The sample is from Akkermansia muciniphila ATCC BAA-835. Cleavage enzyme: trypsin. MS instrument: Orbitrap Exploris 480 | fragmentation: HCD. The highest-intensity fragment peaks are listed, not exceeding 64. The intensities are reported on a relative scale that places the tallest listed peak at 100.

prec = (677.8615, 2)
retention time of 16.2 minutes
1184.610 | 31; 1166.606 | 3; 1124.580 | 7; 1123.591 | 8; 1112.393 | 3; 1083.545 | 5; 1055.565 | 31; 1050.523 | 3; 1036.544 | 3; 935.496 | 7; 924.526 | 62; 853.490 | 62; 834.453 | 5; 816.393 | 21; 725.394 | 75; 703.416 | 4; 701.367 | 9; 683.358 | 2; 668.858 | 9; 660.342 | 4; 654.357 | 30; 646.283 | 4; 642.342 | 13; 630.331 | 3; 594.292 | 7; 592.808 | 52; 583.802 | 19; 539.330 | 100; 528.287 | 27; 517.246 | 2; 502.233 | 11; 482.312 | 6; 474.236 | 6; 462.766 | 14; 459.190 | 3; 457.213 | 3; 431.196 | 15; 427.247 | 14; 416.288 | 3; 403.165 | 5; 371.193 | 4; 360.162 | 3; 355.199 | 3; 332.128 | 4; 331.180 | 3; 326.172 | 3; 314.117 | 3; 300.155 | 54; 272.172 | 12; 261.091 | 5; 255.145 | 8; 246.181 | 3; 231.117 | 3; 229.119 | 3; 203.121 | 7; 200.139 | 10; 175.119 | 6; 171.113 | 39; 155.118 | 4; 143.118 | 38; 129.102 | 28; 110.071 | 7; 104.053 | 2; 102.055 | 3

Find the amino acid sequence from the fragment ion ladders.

The precursor sits at m/z 677.8615 with charge 2+, so the neutral mass is 1353.708 Da.

y series read C-terminus first; origin at water plus a proton (19.018):
y1 175.119: +156.101 = R
y2 272.172: +97.053 = P
y4 482.312: +210.140 = a gap that may be L/I + P (this step gives no order)
y5 539.330: +57.018 = G
y6 654.357: +115.027 = D
y7 725.394: +71.037 = A
y8 853.490: +128.096 = K
y9 924.526: +71.036 = A
y10 1055.565: +131.039 = M
y11 1184.610: +129.045 = E
From the final y ion to the whole peptide (MH+): 170.11 = a gap that may be A + V, or G + L/I (this step gives no order)

b series, read from the N-terminus, starting from a proton (1.007):
b2 171.113: +170.106 = a gap that may be A + V, or G + L/I (this step gives no order)
b3 300.155: +129.042 = E
b4 431.196: +131.041 = M
b5 502.233: +71.037 = A
b6 630.331: +128.098 = K
b7 701.367: +71.036 = A
b8 816.393: +115.026 = D
b ion 1083.545: +267.152 = residues not identified by this step
Step from the final b ion to the whole peptide (MH+ - H2O): 253.16 = a gap that may be P + R (this step gives no order)

What the steps support is [170.106 Da]EMAKADG[210.140 Da]PR; they leave the rest open.

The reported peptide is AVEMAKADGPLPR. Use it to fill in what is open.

Gap 170.106 -> AV (170.106)
Gap 210.140 -> PL (210.137)
The peptide's calculated mass is 1353.707 Da.

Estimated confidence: 99%
Peak identities: 175.12 -> y1, 272.17 -> y2, 482.31 -> y4, 539.33 -> y5, 654.36 -> y6, 725.39 -> y7, 853.49 -> y8, 427.25 -> y8++, 924.53 -> y9, 462.77 -> y9++, 1055.57 -> y10, 528.29 -> y10++, 1184.61 -> y11, 592.81 -> y11++, 642.34 -> y12++, 171.11 -> b2, 300.16 -> b3, 431.20 -> b4, 502.23 -> b5, 630.33 -> b6, 701.37 -> b7, 816.39 -> b8, 1083.55 -> b11, 255.15 -> y2-NH3, 1166.61 -> y11-H2O, 583.80 -> y11-H2O++, 683.36 -> b7-H2O, 143.12 -> a2, 474.24 -> a5, 668.86 -> parent-H2O++, 200.14 -> int(AK), 229.12 -> int(VE), 261.09 -> int(EM), 314.12 -> int(EMA-H2O), 331.18 -> int(MAK), 332.13 -> int(EMA), 360.16 -> int(VEM), 102.06 -> immonium E, 104.05 -> immonium M